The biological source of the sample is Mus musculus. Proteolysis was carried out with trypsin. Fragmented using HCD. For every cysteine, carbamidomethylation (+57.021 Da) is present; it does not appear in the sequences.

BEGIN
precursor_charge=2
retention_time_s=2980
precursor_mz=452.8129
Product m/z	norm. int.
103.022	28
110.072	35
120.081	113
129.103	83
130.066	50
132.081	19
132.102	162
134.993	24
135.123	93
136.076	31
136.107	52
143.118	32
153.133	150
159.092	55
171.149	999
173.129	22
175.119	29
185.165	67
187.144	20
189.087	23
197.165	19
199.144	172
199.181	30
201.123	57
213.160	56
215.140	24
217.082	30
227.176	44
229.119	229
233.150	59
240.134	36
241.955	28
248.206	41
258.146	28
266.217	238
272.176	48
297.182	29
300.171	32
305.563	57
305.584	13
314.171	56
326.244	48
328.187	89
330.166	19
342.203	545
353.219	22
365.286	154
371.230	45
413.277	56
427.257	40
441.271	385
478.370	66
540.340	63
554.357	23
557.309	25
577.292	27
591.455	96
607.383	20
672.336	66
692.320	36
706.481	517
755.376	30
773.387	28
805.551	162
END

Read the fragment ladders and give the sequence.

At charge 2+, a precursor m/z of 452.8129 gives a neutral mass of 903.611 Da.

y series read C-terminus first; origin at water plus a proton (19.018):
y1 153.133: +134.115 = K(+6.02)
y2 266.217: +113.084 = L/I
y3 365.286: +99.069 = V
y4 478.370: +113.084 = L/I
y5 591.455: +113.085 = L/I
y6 706.481: +115.026 = D
y7 805.551: +99.070 = V
Taking the last y ion from MH+ leaves 99.07 = V

Starting from a proton (1.007), the b series reads from the N-terminus:
b2 199.144: +198.137 = maybe V + V
b3 314.171: +115.027 = D
b4 427.257: +113.086 = L/I
b5 540.340: +113.083 = L/I
Remaining mass between the last b ion and MH+ - H2O: 346.27 = a gap of unknown composition

Answer: the peptide is VVDLLVIK(+6.02), with calculated mass 903.610 Da. Note that the steps do not separate L from I.

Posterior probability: 99%
Annotation:
m/z 135.123: y1-H2O+
m/z 136.107: y1-NH3+
m/z 153.133: y1+
m/z 171.149: a2+
m/z 185.165: internal LV-CO
m/z 199.144: b2+
m/z 199.181: internal LL-CO
m/z 201.123: internal DL-CO
m/z 213.160: internal LV
m/z 227.176: internal LL
m/z 229.119: internal DL
m/z 248.206: y2-H2O+
m/z 266.217: y2+
m/z 314.171: b3+
m/z 326.244: internal LLV
m/z 328.187: internal VDL
m/z 342.203: internal DLL
m/z 365.286: y3+
m/z 427.257: b4+
m/z 441.271: internal VDLL
m/z 478.370: y4+
m/z 540.340: b5+
m/z 591.455: y5+
m/z 706.481: y6+
m/z 805.551: y7+